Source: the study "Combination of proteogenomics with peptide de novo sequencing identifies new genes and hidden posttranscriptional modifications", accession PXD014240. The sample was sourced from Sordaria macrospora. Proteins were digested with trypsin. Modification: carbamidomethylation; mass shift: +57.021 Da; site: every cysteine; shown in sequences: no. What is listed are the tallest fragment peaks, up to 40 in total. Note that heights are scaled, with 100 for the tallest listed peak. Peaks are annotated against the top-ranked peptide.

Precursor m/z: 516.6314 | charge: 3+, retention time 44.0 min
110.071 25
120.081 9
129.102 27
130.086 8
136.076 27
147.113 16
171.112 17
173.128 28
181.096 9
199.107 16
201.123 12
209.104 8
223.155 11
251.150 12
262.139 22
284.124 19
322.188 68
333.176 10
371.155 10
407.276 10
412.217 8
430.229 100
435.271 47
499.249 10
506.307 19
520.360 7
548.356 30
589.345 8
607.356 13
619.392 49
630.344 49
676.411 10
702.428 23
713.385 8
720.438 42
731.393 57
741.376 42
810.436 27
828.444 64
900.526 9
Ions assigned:
mz,ion
430.229,y(4)
322.188,b(3)
828.444,y(8)
731.393,y(7)
619.392,b(6)
630.344,y(6)
435.271,b(4)
720.438,b(7)
548.356,b(5)
173.128,LS-28 internal
129.102,y(1)-18
810.436,y(8)-18
110.071,imm. H
702.428,b(7)-18
262.139,y(2)
284.124,PAD internal
171.112,TP-28 internal
147.113,y(1)
199.107,TP internal
251.150,HI internal
201.123,LS internal
223.155,HI-28 internal
371.155,SPAD internal
333.176,y(3)
407.276,a(4)
499.249,y(5)-18
181.096,TP-18 internal
900.526,b(9)-18
209.104,AH internal
412.217,y(4)-18
713.385,y(7)-18
130.086,y(1)-17
520.360,a(5)
Candidate: LAHILATPTLSPADK (very high)
Mods: none
Elemental formula: C70H118N18O21
Theoretical neutral mass: 1546.8719 Da
Precursor error: +0.3 ppm
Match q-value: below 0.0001
Taxon: Sordaria macrospora
Measured neutral mass: 1546.872 Da
Residues whose order the peaks leave open: L1-H3, L10-S11